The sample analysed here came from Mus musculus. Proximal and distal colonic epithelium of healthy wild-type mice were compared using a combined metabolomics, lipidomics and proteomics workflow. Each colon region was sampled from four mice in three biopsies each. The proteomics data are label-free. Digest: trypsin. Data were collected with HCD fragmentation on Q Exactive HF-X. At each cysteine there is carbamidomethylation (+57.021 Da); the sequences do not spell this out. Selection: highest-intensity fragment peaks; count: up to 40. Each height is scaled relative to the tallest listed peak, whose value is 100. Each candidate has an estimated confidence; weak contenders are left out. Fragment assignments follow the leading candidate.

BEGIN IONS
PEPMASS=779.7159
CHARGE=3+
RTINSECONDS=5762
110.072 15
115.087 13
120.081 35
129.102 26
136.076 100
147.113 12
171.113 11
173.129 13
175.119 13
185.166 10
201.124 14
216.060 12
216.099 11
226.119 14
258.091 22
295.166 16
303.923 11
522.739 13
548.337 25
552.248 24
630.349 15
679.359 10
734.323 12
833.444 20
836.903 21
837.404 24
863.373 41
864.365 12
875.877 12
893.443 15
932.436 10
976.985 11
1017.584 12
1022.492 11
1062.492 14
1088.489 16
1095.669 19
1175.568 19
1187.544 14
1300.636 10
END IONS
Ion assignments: 136.076 (imm. Y) | 295.166 (y2) | 552.248 (y4) | 734.323 (b6) | 836.903 (b14++) | 837.404 (b14++ isotope) | 863.373 (b7) | 893.443 (b15++) | 932.436 (y15++) | 1088.489 (b9) | 1187.544 (b10) | 1300.636 (b11)
Proposed sequence: RYGPMEEPQVIEKDLPCYL
Probability correct: 0.99
Modified residues: only the fixed ones
Elemental formula: C104H161N25O32S2
Explained intensity: 42%
Protein's organism: Mus musculus